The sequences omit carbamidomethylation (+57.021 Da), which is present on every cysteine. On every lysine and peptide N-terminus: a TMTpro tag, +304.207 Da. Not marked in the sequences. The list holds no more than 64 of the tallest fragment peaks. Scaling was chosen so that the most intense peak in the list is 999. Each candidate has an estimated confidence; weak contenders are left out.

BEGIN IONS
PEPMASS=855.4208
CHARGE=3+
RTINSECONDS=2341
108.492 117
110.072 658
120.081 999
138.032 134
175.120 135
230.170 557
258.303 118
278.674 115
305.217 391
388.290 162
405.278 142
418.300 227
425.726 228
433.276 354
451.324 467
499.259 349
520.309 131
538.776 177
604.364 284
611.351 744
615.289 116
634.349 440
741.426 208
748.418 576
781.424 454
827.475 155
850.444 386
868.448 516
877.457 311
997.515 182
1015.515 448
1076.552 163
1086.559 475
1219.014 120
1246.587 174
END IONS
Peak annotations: 451.324 y(1) +K, 611.351 y(2) +C, 748.418 y(3) +H, 877.457 y(4) +E, 1076.552 y(6) +AQ, 538.776 y(6) 2+, 433.276 b(1) +Q, 520.309 b(2) +S, 634.349 b(3) +N, 781.424 b(4) +F, 868.448 b(5) +S, 1015.515 b(6) +F, 1086.559 b(7) +A, 1246.587 b(8) +C, 850.444 b(5)-H2O, 997.515 b(6)-H2O, 405.278 a(1), 110.072 imm(H), 120.081 imm(F), 305.217 cleaved tag
What it could be:
* QSNFSFACLEAQEHCK (confidence 0.90)
PTMs: only the fixed ones; Theoretical neutral mass: 2563.2445 Da; Matched intensity: 73%; Cleavages seen: 13 of 15; Protein: Malonyl-CoA-acyl carrier protein transacylase, mitochondrial (Mcat, Q8R3F5); Position in protein: 199-214; Stretches of unproven order: L9-E10, A11-Q12

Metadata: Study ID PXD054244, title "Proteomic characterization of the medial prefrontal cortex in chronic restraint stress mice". The sample analysed here came from Mus musculus. Sample conditions: material: medial prefrontal cortex. Protein digestion was performed with trypsin. Instrument used: Orbitrap Fusion Lumos.